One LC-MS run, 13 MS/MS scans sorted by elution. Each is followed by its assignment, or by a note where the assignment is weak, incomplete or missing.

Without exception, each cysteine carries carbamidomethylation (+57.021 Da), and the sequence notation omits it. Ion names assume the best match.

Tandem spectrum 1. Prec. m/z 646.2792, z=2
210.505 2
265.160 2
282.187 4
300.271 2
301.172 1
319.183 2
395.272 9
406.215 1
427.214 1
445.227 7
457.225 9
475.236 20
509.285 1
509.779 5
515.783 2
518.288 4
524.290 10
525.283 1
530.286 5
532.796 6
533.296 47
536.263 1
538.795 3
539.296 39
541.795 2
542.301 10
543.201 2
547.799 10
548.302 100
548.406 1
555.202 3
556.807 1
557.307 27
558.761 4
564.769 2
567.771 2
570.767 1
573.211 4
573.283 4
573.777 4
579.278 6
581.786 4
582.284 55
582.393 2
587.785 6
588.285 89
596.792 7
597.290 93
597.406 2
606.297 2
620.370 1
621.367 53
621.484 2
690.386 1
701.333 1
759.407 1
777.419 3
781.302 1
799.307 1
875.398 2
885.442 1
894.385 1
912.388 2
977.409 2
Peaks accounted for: 282.187 y2, 395.272 y3, 621.367 y5, 875.398 y7, 265.160 y2-NH3, 690.386 y6-H3PO4, 777.419 y7-H3PO4, 319.183 b3-H3PO4, 406.215 b4-H3PO4, 573.211 b5-H3PO4, 799.307 b7-H3PO4, 912.388 b8-H3PO4, 597.290 p-H3PO4^2+
Possible sequences:
* S(ph)SR(+6)SS(ph)PELTR(+6) [leaning, 65%]
* SS(ph)R(+6)SS(ph)PELTR(+6) [doubtful, 30%]
These differ only in where the modification sits.

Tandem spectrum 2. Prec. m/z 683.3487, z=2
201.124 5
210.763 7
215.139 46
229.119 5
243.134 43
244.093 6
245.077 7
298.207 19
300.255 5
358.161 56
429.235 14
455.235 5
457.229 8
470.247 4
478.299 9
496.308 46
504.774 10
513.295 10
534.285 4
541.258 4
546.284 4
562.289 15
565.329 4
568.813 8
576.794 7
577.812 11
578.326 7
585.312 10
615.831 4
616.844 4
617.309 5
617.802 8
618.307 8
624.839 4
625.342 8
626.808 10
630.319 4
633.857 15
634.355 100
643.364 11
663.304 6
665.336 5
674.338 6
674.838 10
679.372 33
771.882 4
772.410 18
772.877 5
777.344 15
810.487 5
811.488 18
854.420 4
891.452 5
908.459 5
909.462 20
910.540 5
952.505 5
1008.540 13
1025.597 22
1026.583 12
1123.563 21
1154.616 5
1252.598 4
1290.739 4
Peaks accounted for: 298.207 y2, 496.308 y4, 663.304 y5, 777.344 y6, 909.462 y7, 455.235 y7^2+, 1008.540 y8, 504.774 y8^2+, 1123.563 y9, 562.289 y9^2+, 1252.598 y10, 626.808 y10^2+, 243.134 b2, 358.161 b3, 457.229 b4, 478.299 y4-H2O, 565.329 y5-H3PO4, 679.372 y6-H3PO4, 811.488 y7-H3PO4, 891.452 y7-H2O, 1025.597 y9-H3PO4, 513.295 y9-H3PO4^2+, 1154.616 y10-H3PO4, 577.812 y10-H3PO4^2+, 617.802 y10-H2O^2+, 772.410 b7-H3PO4, 215.139 a2, 429.235 a4, 634.355 p-H3PO4^2+, 674.338 p-H2O^2+, 674.838 p-NH3^2+, 245.077 internal ED, 618.307 y10-H2O^2+ isotope
Possible sequences:
* LEDVK(+4)NS(ph)PTFK(+4) [confident, 99%]

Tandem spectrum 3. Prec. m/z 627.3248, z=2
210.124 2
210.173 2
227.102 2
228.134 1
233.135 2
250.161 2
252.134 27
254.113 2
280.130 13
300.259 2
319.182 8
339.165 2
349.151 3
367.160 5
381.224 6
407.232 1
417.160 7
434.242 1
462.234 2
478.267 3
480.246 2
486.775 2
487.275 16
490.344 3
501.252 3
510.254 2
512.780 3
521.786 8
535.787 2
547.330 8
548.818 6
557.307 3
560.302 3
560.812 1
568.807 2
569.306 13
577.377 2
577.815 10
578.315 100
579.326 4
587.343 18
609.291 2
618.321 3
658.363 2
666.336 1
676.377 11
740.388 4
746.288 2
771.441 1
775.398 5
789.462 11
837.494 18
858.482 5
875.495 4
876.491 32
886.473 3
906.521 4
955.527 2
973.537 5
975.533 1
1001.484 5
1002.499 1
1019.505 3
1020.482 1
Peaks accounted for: 490.344 y4, 577.377 y5, 837.494 y7, 250.161 b2, 417.160 b3, 906.521 y8-H3PO4, 233.135 b2-NH3, 319.182 b3-H3PO4, 666.336 b6-H3PO4, 975.533 b9-H3PO4, 618.321 p-H2O^2+
Possible sequences:
* SR(+6)S(ph)PYSPVLR(+6) [leaning, 70%]

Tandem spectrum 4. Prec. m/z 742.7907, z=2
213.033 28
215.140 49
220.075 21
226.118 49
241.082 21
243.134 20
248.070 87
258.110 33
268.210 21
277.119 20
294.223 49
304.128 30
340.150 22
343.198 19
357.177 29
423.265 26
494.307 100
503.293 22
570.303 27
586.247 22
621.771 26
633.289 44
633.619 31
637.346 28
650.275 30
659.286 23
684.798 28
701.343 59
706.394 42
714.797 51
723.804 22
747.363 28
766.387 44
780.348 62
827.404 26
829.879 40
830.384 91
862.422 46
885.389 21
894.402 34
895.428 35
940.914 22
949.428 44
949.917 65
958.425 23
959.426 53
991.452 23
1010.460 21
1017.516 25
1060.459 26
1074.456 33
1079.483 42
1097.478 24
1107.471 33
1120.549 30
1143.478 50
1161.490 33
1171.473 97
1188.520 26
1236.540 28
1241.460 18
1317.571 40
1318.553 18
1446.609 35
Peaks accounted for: 294.223 y2, 423.265 y3, 570.303 y4, 701.343 y5, 830.384 y6, 959.426 y7, 1074.456 y8, 1241.460 y9, 637.346 y5-CH4SO, 766.387 y6-CH4SO, 895.428 y7-CH4SO, 1010.460 y8-CH4SO, 1143.478 y9-H3PO4, 621.771 y10-H3PO4^2+, 226.118 b3-H2O
Possible sequences:
* GSVS(ph)DEEMM(ox)ELR(+6) [fairly confident, 90%]
* GS(ph)VSDEEMM(ox)ELR(+6) [doubtful, 10%]
These differ only in where the modification sits.

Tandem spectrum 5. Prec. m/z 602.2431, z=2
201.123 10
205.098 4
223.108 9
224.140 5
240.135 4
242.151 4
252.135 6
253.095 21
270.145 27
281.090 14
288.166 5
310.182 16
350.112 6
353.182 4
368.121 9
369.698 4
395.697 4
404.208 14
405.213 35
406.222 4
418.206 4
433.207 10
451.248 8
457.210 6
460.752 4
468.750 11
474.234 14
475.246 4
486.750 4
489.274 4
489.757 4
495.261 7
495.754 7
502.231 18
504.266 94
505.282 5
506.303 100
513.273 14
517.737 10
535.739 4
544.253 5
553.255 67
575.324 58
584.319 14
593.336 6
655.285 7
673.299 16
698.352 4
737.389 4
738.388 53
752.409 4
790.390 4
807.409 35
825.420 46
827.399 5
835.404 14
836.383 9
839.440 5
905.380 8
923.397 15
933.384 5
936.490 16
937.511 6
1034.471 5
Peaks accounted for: 310.182 y2, 506.303 y4, 673.299 y5, 923.397 y7, 281.090 b2, 368.121 b3, 489.274 y4-NH3, 575.324 y5-H3PO4, 655.285 y5-H2O, 288.166 y5-H3PO4^2+, 738.388 y6-H3PO4, 369.698 y6-H3PO4^2+, 825.420 y7-H3PO4, 905.380 y7-H2O, 270.145 b3-H3PO4, 350.112 b3-H2O, 433.207 b4-H3PO4, 253.095 a2, 553.255 p-H3PO4^2+, 201.123 internal LS
Possible sequences:
* S(ph)LSYS(ph)PVER(+6) [confident, 99%]

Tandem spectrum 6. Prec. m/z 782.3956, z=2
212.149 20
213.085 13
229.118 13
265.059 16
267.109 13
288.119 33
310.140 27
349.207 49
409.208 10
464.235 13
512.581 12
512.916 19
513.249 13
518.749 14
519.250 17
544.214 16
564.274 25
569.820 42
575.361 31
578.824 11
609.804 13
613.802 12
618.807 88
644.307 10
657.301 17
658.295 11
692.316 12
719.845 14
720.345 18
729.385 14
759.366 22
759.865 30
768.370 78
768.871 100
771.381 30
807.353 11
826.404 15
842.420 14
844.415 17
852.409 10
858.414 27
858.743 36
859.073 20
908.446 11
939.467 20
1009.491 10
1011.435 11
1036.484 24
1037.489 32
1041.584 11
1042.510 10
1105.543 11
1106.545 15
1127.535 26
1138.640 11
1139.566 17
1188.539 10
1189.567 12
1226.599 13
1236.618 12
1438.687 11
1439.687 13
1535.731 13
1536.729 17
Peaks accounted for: 575.361 y5, 1042.510 y9, 1139.566 y10, 1236.618 y11, 618.807 y11^2+, 229.118 b2, 852.409 y7-H2O, 513.249 y9-NH3^2+, 1041.584 y10-H3PO4, 1138.640 y11-H3PO4, 569.820 y11-H3PO4^2+, 609.804 y11-H2O^2+, 409.208 internal DVPP
Possible sequences:
* IDVPPTANT(ph)PTPVR(+6) [leaning, 75%]

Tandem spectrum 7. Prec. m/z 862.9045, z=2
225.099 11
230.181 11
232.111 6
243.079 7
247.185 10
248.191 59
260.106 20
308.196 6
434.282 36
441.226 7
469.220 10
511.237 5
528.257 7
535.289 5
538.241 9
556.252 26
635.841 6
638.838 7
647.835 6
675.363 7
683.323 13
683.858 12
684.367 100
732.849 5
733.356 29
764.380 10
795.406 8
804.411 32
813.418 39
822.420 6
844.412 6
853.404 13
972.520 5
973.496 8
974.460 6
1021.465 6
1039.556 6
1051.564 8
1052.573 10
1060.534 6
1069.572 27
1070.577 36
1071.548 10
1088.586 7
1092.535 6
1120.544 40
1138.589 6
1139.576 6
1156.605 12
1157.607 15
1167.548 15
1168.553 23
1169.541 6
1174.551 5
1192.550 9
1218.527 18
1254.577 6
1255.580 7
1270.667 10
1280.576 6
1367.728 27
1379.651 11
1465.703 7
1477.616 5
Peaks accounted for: 248.191 y2, 1465.703 y13, 733.356 y13^2+, 260.106 b2, 1477.616 b13, 230.181 y2-H2O, 973.496 y9-H3PO4, 1060.534 y10-H3PO4, 1254.577 y11-NH3, 1270.667 y12-H3PO4, 635.841 y12-H3PO4^2+, 1367.728 y13-H3PO4, 684.367 y13-H3PO4^2+, 764.380 y14-H3PO4^2+, 1280.576 b12-H3PO4, 1379.651 b13-H3PO4, 232.111 a2, 308.196 internal PPL, 1255.580 y11-NH3 isotope
Possible sequences:
* VCPPLSHS(ph)ESFGVPK(+4) [tentative, 55%]
* VCPPLS(ph)HSESFGVPK(+4) [doubtful, 20%]
* VCPPLSHSES(ph)FGVPK(+4) [doubtful, 20%]
These differ only in where the modification sits.

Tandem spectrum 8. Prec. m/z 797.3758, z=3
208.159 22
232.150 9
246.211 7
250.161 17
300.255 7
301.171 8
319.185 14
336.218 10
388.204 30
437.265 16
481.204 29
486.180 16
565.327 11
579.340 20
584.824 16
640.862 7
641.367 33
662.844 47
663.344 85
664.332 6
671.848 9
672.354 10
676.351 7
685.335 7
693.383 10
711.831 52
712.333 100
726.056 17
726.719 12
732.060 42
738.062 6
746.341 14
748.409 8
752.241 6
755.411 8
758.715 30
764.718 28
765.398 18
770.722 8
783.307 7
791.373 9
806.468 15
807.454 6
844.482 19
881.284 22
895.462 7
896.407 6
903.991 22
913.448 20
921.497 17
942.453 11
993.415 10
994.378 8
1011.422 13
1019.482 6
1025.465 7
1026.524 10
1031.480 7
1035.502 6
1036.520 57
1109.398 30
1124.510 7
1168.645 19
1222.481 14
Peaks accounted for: 208.159 y2, 336.218 y3, 437.265 y4, 565.327 y5, 693.383 y6, 806.468 y7, 921.497 y8, 1036.520 y9, 1168.645 y10, 584.824 y10^2+, 641.367 y11^2+, 755.411 y13^2+, 903.991 y16^2+, 250.161 b2, 752.241 b6, 881.284 b7, 994.378 b8, 1109.398 b9, 1222.481 b10, 676.351 y6-NH3, 1019.482 y9-NH3, 895.462 y16-NH3^2+, 232.150 b2-H2O, 319.185 b3-H3PO4, 486.180 b4-H3PO4, 783.307 b7-H3PO4, 896.407 b8-H3PO4, 1011.422 b9-H3PO4, 1124.510 b10-H3PO4, 764.718 p-H3PO4^3+, 791.373 p-H2O^3+, 246.211 internal LK(+4)
Possible sequences:
* R(+6)SS(ph)S(ph)PAELDLK(+4)DDLQQTQGK(+4) [tentative, 55%]
* R(+6)S(ph)SS(ph)PAELDLK(+4)DDLQQTQGK(+4) [tentative, 40%]
These differ only in where the modification sits.

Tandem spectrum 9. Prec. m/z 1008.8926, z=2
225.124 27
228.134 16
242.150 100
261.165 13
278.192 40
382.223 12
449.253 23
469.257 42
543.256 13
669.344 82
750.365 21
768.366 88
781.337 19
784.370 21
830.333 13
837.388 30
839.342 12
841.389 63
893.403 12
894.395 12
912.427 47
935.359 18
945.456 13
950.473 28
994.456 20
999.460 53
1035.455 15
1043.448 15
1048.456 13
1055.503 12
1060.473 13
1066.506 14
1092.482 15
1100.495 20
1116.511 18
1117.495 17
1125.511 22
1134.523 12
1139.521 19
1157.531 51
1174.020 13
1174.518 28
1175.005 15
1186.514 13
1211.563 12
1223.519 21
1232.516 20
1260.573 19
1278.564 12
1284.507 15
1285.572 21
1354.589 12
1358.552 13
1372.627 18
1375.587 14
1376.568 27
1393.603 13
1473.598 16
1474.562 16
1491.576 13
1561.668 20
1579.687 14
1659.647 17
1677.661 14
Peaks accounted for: 382.223 y4, 469.257 y5, 768.366 y8, 935.359 y9, 1048.456 y10, 242.150 b2, 543.256 b4, 837.388 y9-H3PO4, 950.473 y10-H3PO4, 1491.576 y15-H3PO4, 1677.661 y16-H3PO4, 225.124 b2-NH3
Possible sequences:
* LQWDGSS(ph)DLS(ph)PSDSGSSK(+4) [tentative, 55%]
* LQWDGS(ph)SDLS(ph)PSDSGSSK(+4) [tentative, 45%]
These differ only in where the modification sits.

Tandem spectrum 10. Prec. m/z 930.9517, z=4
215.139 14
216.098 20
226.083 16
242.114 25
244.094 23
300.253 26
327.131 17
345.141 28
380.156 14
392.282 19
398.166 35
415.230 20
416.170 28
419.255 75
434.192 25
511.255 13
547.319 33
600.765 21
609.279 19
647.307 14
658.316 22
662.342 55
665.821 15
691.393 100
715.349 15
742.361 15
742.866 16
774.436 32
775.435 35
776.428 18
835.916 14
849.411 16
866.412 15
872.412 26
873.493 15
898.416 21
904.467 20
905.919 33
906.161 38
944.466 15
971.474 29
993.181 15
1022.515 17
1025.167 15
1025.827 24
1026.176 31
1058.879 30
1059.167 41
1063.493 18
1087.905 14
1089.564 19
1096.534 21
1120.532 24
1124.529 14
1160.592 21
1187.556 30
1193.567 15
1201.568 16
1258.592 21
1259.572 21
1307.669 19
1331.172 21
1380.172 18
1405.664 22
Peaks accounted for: 392.282 y3, 691.393 y6, 872.412 y7, 971.474 y8, 1187.556 y10, 1258.592 y11, 1405.664 y12, 1380.172 y24^2+, 1025.167 y27^3+, 1096.534 y29^3+, 434.192 b5, 774.436 y7-H3PO4, 873.493 y8-H3PO4, 1089.564 y10-H3PO4, 1307.669 y12-H3PO4, 1331.172 y24-H3PO4^2+, 244.094 b3-H2O, 345.141 b4-H2O, 944.466 b10-H2O
Possible sequences:
* SSSTALTTNVTEQTEK(+4)DGDK(+4)DVFASEVT(ph)PSDLQK(+4) [fairly confident, 90%]

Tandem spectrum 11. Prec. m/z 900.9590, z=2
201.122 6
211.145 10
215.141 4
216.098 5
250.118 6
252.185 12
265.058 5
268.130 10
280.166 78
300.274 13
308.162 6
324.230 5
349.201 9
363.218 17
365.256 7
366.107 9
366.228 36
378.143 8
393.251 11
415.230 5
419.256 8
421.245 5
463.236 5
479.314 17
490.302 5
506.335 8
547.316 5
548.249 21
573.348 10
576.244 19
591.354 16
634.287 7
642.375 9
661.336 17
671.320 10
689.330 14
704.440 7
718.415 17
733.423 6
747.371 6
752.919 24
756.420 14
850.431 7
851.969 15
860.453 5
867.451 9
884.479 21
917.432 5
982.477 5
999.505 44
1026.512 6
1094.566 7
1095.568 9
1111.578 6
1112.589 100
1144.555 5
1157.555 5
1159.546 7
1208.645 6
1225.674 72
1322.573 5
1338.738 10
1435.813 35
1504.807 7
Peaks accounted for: 252.185 y2, 366.228 y3, 479.314 y4, 642.375 y5, 756.420 y6, 884.479 y7, 999.505 y8, 1112.589 y9, 1225.674 y10, 1435.813 y12, 718.415 y12^2+, 850.431 y14^2+, 366.107 b3, 576.244 b5, 689.330 b6, 917.432 b8, 1159.546 b10, 349.201 y3-NH3, 867.451 y7-NH3, 982.477 y8-NH3, 1094.566 y9-H2O, 1095.568 y9-NH3, 1208.645 y10-NH3, 752.919 y13-H3PO4^2+, 268.130 b3-H3PO4, 591.354 b6-H3PO4, 671.320 b6-H2O, 704.440 b7-H3PO4, 548.249 a5, 661.336 a6, 851.969 p-H3PO4^2+, 211.145 internal PL, 216.098 internal NT, 265.058 internal PS(ph), 324.230 internal PLI, 378.143 internal S(ph)PL
Possible sequences:
* TPS(ph)PLILDQNYINTK(+4) [fairly confident, 95%]
* T(ph)PSPLILDQNYINTK(+4) [doubtful, 5%]
These differ only in where the modification sits.

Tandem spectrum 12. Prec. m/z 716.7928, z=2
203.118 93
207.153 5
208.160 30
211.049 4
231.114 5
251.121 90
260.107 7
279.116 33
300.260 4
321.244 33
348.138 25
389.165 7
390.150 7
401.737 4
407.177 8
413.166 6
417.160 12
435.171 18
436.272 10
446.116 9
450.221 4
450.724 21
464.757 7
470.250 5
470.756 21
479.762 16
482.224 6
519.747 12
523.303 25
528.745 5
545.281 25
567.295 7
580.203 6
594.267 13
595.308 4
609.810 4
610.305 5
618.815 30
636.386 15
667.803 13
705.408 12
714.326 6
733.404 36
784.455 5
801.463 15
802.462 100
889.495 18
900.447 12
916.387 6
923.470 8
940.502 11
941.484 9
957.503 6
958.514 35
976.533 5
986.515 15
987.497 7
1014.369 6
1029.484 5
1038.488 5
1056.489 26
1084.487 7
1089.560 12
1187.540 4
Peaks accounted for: 208.160 y2, 321.244 y3, 436.272 y4, 523.303 y5, 636.386 y6, 900.447 y8, 450.724 y8^2+, 279.116 b2, 446.116 b3, 705.408 y7-H3PO4, 802.462 y8-H3PO4, 401.737 y8-H3PO4^2+, 889.495 y9-H3PO4, 1056.489 y10-H3PO4, 528.745 y10-H3PO4^2+, 1187.540 y11-H3PO4, 594.267 y11-H3PO4^2+, 348.138 b3-H3PO4, 435.171 b4-H3PO4, 1014.369 b9-H3PO4, 251.121 a2, 667.803 p-H3PO4^2+, 580.203 internal PS(ph)LSD
Possible sequences:
* FMS(ph)SPS(ph)LSDLGK(+4) [confident, 98%]

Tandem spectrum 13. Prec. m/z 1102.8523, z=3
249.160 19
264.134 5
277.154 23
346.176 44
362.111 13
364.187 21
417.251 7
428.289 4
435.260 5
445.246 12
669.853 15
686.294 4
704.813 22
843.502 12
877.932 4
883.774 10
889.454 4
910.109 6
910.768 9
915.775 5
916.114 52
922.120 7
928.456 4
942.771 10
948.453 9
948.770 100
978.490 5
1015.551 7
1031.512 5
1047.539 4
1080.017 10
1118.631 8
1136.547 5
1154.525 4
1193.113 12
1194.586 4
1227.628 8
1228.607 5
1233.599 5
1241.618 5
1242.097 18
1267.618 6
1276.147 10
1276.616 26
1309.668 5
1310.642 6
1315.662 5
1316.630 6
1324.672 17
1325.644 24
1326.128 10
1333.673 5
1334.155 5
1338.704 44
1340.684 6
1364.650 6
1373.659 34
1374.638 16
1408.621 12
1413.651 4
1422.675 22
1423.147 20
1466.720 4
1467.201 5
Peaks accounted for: 843.502 y7, 1015.551 y9, 1338.704 y12, 669.853 y12^2+, 877.932 y15^2+, 1080.017 y19^2+, 1136.547 y20^2+, 1242.097 y22^2+, 277.154 b2, 364.187 b3, 1193.113 y22-H3PO4^2+, 1276.616 y23-H3PO4^2+, 1373.659 y25-H3PO4^2+, 1413.651 y25-H2O^2+, 1466.720 y27-H3PO4^2+, 346.176 b3-H2O, 445.246 b4-H2O, 249.160 a2, 362.111 internal PPS(ph), 686.294 internal PPS(ph)PNI
Possible sequences:
* YLSVPPS(ph)PNISTSESR(+6)S(ph)PPEGDTTLFLSR(+6) [tentative, 55%]
* YLSVPPS(ph)PNISTSES(ph)R(+6)SPPEGDTTLFLSR(+6) [doubtful, 25%]
These differ only in where the modification sits.

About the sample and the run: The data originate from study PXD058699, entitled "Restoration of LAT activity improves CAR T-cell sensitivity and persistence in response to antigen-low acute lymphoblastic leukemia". Organism(s): Homo sapiens. Sample conditions: strain: Jurkat (CD22BBz CAR clone) co-incubated with NALM6; material: cells; time: 15 min co-incubation; extract: phosphopeptides (TiO2 and Fe-NTA enrichment); fraction: high pH fraction 5. Protease used: trypsin. Spectra from Q Exactive HF-X, fragmentation method HCD.